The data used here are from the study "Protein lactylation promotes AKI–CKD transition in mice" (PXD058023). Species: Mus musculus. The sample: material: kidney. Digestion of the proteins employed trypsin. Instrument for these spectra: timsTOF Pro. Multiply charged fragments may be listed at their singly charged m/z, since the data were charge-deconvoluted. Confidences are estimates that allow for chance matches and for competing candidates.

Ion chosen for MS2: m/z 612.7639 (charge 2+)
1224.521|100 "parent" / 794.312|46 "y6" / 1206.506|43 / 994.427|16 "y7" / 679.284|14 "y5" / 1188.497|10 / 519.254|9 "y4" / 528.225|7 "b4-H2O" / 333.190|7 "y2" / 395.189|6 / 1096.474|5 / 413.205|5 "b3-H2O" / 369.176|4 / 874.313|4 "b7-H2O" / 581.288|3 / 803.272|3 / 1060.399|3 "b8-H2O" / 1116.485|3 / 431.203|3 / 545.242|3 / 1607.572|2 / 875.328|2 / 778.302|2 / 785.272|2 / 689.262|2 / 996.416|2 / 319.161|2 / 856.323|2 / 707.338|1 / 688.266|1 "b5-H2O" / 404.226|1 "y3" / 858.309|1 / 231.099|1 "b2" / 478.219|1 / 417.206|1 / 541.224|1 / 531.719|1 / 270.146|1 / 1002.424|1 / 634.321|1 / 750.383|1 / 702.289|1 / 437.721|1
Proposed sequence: ETK(lac)DC(cam)DAWK
Match probability: 90%
Mods: lactylation on K3 and carbamidomethylation on C5 | Elemental formula: C51H77N13O20S | Calculated mass: 1223.5129 Da | Error: +0.3 ppm | Explained intensity: 66% | Precursor neutral mass: 1223.513 Da